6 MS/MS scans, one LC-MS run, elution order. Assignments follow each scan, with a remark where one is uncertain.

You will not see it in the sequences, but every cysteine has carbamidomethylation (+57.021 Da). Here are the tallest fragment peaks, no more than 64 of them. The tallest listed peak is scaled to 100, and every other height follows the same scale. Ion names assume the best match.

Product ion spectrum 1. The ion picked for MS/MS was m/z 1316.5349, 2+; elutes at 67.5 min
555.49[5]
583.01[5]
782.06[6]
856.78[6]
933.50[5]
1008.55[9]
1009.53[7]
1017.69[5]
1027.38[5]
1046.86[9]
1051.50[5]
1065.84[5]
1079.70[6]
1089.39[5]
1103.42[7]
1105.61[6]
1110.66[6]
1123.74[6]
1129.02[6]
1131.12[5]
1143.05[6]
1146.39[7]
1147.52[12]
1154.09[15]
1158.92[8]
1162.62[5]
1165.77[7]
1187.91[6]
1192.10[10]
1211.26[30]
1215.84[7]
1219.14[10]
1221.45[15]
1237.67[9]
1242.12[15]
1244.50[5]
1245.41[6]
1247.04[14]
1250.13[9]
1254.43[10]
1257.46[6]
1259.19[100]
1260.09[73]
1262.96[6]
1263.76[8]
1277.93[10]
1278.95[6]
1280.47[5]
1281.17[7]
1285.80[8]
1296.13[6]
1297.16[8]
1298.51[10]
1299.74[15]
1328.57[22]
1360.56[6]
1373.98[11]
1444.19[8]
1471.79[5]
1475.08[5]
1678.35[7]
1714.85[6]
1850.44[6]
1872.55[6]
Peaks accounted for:
mz,ion
1257.46,y10
1259.19,y21^2+
1250.13,y21-H2O^2+
Hits:
- DPSQGLYCHSDDSWSDAQCIYK: 0.85
- none of these: 0.15
Mods: only the fixed ones
Theoretical neutral mass: 2631.0642 Da
Error: -3.4 ppm
Intensity explained: 17%
Order not fixed by the main ion series: P2-D12, S13-K22

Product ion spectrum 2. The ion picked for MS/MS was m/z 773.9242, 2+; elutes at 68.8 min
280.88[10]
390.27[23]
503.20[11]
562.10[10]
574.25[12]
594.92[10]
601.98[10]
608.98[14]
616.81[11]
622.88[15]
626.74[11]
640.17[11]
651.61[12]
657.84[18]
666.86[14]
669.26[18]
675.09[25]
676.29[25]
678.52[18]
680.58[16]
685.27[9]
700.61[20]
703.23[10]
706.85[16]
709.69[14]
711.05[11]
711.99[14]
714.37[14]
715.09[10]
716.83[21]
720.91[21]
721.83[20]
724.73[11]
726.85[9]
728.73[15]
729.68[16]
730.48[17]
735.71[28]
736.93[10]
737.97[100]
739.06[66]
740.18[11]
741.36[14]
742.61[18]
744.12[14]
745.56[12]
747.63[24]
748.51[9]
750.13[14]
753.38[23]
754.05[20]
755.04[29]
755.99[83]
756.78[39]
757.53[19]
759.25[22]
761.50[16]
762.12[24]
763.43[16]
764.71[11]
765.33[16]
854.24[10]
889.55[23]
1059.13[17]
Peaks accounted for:
mz,ion
390.27,y3
503.20,y4
574.25,y5
889.55,y8
759.25,b8
741.36,b8-H2O
Hits:
- LTTGDAVTLTALSQR: 0.90
Mods: none
Theoretical neutral mass: 1545.8362 Da
Error: -1.5 ppm
Intensity explained: 8%
Order not fixed by the main ion series: L1-V7, L9-T10, S13-R15

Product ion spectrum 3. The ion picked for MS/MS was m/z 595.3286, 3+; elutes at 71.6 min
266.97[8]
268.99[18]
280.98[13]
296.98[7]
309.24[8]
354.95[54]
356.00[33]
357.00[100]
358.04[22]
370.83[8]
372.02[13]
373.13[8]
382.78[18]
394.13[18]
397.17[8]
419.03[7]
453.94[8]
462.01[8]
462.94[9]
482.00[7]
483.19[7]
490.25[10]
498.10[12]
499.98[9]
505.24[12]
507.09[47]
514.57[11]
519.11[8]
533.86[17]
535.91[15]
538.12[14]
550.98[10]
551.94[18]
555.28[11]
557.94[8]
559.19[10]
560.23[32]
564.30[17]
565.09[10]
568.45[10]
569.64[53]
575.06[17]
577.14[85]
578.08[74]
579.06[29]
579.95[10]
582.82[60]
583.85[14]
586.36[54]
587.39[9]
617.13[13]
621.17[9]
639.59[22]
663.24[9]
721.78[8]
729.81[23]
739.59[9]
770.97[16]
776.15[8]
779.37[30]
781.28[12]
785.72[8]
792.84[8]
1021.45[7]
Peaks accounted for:
mz,ion
394.13,y3
507.09,y4
453.94,y8^2+
729.81,y14^2+
779.37,y15^2+
382.78,b8^2+
582.82,b12^2+
639.59,b13^2+
776.15,b15^2+
490.25,b10^2+ or y4-NH3
Hits:
- ILVVGNPANTNALICSK: 0.90
Mods: only the fixed ones
Theoretical neutral mass: 1782.9662 Da
Error: -1.3 ppm
Intensity explained: 19%
Order not fixed by the main ion series: V4-A8, T10-A12, S16-K17

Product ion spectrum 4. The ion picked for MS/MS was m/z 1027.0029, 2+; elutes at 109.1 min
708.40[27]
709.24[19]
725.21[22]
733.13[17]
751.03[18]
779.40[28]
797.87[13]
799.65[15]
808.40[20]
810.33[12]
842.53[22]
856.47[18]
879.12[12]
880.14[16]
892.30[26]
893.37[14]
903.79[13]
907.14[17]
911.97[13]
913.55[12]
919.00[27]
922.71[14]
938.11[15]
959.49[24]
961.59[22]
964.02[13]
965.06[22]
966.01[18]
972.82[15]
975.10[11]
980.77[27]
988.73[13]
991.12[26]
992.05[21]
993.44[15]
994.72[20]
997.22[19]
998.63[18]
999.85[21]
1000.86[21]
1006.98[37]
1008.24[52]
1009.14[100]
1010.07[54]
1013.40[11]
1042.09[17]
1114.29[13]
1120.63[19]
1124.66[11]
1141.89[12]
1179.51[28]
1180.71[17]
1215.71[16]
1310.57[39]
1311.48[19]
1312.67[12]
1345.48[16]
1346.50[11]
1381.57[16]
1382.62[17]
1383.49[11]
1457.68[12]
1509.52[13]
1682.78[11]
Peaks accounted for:
mz,ion
708.40,y6
779.40,y7
892.30,y8
993.44,y9
1179.51,y11
1310.57,y12
1381.57,y13
1682.78,y15
1345.48,b13
725.21,b7-H2O
893.37,y8 iso1
1180.71,y11 iso1
1311.48,y12 iso1
1346.50,b13 iso1
1382.62,y13 iso1
Hits:
- EGIADWAMGETLAYGSLLR: 0.90
Mods: none
Theoretical neutral mass: 2051.9986 Da
Error: -3.6 ppm
Intensity explained: 23%
Order not fixed by the main ion series: E1-A4, D5-W6, G9-E10, Y14-R19

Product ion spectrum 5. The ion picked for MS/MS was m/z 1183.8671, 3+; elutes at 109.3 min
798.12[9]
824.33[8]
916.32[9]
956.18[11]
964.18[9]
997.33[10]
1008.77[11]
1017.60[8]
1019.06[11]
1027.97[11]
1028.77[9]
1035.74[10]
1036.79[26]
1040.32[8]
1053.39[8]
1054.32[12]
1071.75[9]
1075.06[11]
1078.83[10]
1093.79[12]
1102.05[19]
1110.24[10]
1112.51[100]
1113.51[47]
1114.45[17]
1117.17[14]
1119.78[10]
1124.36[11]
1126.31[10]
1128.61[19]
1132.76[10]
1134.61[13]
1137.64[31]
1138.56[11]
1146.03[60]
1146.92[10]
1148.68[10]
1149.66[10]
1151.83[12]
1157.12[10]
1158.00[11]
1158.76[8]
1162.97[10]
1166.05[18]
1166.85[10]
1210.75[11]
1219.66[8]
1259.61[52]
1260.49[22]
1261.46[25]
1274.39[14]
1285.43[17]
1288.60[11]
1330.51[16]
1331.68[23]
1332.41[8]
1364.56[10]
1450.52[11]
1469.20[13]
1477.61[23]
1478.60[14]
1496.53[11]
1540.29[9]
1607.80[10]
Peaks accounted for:
mz,ion
1112.51,y10
1259.61,y11
1330.51,y12
1477.61,y13
824.33,b7
1053.39,b9
1036.79,b17^2+
1146.03,b19^2+
1219.66,b20^2+
1113.51,y10 iso1
1260.49,y11 iso1
1478.60,y13 iso1
Hits:
- CQLASTYNDCLNENM[Oxidation]IEFAFPLDLAEEAVR: 0.60
- none of these: 0.40

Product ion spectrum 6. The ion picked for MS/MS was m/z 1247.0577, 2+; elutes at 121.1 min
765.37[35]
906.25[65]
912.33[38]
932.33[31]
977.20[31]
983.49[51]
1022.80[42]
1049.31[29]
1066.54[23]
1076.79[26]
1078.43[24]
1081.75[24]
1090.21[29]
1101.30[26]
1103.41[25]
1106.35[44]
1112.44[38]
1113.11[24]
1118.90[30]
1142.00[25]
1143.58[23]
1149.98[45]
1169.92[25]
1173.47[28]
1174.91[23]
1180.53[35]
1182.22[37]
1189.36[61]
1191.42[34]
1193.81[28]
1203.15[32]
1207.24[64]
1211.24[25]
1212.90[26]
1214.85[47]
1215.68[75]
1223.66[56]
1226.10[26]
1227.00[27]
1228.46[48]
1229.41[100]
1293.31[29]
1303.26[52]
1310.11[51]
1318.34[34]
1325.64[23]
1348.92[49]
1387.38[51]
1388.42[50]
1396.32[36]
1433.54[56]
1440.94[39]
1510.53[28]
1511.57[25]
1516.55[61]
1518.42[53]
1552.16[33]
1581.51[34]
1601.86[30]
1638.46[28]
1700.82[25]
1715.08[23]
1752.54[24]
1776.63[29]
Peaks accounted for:
mz,ion
765.37,y6
912.33,y7
983.49,y8
1112.44,y9
1387.38,y11
1516.55,y12
1700.82,y14
906.25,b8
977.20,b9
1106.35,b10
1510.53,b13
1581.51,b14
1388.42,y11 iso1
1511.57,b13 iso1
Hits:
- [Acetyl]-AGYSEDQLAEFQEAFQLFDSR: 0.45
- [Acetyl]-AGYSEDQIAEFQEAFQLFDSR: 0.45
The sequence fits with Ile and with Leu.

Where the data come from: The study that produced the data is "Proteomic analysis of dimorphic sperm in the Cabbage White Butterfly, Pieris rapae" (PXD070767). Sample source (organism): Pieris rapae rapae. Recorded for this sample: health: wild-caught adult male. The digesting enzyme was trypsin. Acquisition details: instrument Orbitrap Fusion Lumos, fragmentation CID. The fragment scans are low resolution (about ±0.5 m/z).